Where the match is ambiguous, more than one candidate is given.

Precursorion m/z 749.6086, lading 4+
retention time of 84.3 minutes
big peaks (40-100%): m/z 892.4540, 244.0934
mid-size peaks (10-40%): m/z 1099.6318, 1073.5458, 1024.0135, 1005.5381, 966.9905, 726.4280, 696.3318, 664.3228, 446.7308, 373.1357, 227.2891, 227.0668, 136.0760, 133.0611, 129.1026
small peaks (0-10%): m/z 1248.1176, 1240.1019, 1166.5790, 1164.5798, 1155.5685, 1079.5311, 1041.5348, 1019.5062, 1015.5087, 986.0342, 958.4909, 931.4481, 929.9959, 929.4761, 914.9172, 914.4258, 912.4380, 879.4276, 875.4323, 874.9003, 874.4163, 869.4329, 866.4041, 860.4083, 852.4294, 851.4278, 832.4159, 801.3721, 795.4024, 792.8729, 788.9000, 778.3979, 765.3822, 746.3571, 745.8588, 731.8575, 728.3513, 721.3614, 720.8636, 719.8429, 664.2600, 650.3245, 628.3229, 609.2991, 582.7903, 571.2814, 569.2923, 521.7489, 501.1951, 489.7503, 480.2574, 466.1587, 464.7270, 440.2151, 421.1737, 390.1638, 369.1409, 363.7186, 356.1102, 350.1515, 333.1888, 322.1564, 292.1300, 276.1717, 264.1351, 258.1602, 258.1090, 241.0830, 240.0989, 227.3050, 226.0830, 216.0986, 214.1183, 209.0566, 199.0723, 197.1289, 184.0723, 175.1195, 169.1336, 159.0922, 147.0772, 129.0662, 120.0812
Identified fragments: 175.1195 -> y1+ +R | 333.1888 -> y3+ +AS | 480.2574 -> y4+ +F | 609.2991 -> y5+ +E | 696.3318 -> y6+ +S | 795.4024 -> y7+ +V | 892.4540 -> y8+ +P | 446.7308 -> y8++ | 1005.5381 -> y9+ +I | 966.9905 -> y16++ | 1024.0135 -> y17++ +N | 1073.5458 -> y18++ +V | 1166.5790 -> y19++ +W | 1248.1176 -> y20++ +Y | 832.4159 -> y20+++ | 244.0934 -> b2+ +DQ | 373.1357 -> b3+ +E | 501.1951 -> b4+ +Q | 664.2600 -> b5+ +Y | 875.4323 -> y8-NH3+ | 1015.5087 -> y17-NH3++ | 226.0830 -> b2-H2O+ | 227.0668 -> b2-NH3+ | 356.1102 -> b3-NH3+ | 216.0986 -> a2+ | 169.1336 -> internal PV-CO | 197.1289 -> internal PV | 214.1183 -> internal VN | 240.0989 -> internal QE-H2O | 258.1090 -> internal QE | 264.1351 -> internal QY-CO | 292.1300 -> internal QY | 322.1564 -> internal YW-CO | 350.1515 -> internal YW | 421.1737 -> internal EQY | 628.3229 -> internal PNRPY | 765.3822 -> internal PNRPYH | 120.0812 -> immonium F | 136.0760 -> immonium Y | 159.0922 -> immonium W
Best hit: DQEQYWVNPNRPYHYIPVSEFASR (secure)
PTMs: none
Mass error: +0.1 ppm
Backbone bonds with an ion: 15 of 23
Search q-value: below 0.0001
Observed mass: 2994.405 Da

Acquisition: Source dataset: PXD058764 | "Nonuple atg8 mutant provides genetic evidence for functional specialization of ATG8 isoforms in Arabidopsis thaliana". The biological material was derived from Arabidopsis thaliana. Sample details: strain: Col-0; material: seedlings, 7-day-old; extract: streptavidin pull-down of biotinylated proteins, on-bead trypsin digest. Digestion enzyme: trypsin. Mass spectrometer: Orbitrap Exploris 480. Fragmentation method: HCD.